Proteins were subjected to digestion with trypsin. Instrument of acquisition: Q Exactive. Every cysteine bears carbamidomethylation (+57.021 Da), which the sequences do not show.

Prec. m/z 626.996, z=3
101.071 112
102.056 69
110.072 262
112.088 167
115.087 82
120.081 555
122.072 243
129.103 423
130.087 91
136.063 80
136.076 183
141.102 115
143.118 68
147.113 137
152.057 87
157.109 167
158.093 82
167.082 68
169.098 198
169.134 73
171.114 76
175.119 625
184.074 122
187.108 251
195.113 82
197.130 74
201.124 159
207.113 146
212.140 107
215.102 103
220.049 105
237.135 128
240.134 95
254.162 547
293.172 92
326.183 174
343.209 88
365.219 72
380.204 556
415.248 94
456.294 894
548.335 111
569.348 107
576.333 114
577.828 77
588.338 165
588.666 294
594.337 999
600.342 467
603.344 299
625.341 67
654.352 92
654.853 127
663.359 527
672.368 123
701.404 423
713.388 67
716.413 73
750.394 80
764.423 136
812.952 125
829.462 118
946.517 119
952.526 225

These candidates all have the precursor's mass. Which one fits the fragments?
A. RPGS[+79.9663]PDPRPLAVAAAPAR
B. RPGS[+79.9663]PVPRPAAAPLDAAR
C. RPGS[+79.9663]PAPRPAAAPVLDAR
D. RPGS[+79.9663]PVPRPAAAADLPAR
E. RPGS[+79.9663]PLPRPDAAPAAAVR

D
The b and y ions that match come to 4 for A, 6 for B, 3 for C, 8 for D and 3 for E.

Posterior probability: 0.99
Fragment matches: 112.088 -> Imm-R-NH3; 141.102 -> int PA-CO; 157.109 -> y1-H2O; 158.093 -> y1-NH3; 169.098 -> int PA; 169.134 -> int PV-CO; 175.119 -> y1; 197.130 -> int PV; 237.135 -> b2-NH3; 240.134 -> int PAA; 254.162 -> b2; 293.172 -> b3-H2O; 326.183 -> y3-NH3; 343.209 -> y3; 380.204 -> b4-H3PO4; 415.248 -> b8-H3PO4++; 456.294 -> y4; 576.333 -> b6-H3PO4; 594.337 -> precursor-H3PO4+++; 603.344 -> y12++; 625.341 -> y6-NH3; 663.359 -> b14-H3PO4++; 701.404 -> y14++; 713.388 -> y7; 764.423 -> y16-H3PO4++; 812.952 -> y17-H3PO4++; 952.526 -> y10